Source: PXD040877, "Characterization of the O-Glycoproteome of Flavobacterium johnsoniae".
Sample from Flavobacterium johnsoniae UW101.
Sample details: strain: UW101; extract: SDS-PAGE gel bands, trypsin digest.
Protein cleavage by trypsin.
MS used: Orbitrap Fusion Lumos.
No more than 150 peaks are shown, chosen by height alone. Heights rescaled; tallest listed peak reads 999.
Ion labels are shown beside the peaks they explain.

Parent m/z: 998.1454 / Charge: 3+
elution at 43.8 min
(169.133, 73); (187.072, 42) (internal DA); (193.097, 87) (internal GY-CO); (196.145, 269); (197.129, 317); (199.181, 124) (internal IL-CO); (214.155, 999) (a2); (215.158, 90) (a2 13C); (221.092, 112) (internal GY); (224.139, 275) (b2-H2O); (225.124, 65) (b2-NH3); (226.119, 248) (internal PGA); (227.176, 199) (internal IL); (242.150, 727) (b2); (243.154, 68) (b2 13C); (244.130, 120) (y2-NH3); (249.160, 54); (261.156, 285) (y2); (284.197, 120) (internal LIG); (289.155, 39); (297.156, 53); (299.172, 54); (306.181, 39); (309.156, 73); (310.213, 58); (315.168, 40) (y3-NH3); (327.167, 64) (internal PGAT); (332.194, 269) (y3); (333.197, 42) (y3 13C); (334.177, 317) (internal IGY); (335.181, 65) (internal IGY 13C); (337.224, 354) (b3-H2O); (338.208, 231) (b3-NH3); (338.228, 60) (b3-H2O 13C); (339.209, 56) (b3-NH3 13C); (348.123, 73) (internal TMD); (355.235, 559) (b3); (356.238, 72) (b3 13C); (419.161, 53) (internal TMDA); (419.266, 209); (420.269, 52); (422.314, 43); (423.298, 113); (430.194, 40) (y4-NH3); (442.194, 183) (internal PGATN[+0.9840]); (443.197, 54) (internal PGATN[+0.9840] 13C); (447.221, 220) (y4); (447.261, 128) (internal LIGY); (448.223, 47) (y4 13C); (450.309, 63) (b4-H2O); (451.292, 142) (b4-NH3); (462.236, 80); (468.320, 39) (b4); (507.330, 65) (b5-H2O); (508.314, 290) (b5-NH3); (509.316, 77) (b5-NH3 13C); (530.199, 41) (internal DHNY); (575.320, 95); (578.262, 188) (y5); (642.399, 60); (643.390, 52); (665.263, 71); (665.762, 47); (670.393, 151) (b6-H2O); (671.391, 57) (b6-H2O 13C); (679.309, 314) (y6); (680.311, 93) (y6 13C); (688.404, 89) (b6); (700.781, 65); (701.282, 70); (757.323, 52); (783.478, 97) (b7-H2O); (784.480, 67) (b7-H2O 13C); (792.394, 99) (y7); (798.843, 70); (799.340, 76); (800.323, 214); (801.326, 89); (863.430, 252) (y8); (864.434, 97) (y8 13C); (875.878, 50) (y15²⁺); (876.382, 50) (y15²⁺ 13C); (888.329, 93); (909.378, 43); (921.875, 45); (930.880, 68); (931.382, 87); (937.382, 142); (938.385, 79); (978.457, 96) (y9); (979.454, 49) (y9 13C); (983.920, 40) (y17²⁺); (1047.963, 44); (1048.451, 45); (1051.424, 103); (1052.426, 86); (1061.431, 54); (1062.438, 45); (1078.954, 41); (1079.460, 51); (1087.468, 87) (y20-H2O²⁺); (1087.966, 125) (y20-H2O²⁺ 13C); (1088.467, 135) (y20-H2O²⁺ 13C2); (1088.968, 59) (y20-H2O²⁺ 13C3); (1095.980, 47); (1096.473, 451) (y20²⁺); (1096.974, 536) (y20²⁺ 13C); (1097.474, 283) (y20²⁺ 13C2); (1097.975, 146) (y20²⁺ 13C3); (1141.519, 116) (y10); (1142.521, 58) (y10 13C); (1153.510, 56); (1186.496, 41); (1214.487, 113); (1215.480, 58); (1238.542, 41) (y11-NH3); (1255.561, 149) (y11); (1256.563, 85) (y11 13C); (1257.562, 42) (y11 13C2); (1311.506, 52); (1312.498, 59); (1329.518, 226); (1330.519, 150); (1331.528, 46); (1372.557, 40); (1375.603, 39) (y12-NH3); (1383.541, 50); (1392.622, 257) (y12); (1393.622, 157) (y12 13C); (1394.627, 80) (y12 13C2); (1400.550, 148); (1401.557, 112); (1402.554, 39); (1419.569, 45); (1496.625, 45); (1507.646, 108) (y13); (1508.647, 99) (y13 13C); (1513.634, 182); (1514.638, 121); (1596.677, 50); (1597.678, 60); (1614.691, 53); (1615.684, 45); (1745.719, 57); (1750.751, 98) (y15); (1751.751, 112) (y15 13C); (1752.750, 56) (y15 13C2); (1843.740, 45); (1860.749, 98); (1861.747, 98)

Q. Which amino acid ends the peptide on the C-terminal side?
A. The residue is lysine (K).

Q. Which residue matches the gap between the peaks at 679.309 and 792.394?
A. Observed 113.085, residue mass 113.084, matched to leucine or isoleucine (L/I).

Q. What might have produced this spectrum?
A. QILIGYIPGATN[+0.9840]GWDHNYDALTMDANK [0.95]

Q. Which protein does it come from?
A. T9SS C-terminal target domain-containing protein (Fjoh_3818, A5FD96), residues 70 to 96.

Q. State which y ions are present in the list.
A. y2, y3, y4, y5, y6, y7, y8, y9, y10, y11, y12, y13, y15, y17 and y20.

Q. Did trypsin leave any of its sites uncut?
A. No missed cleavages.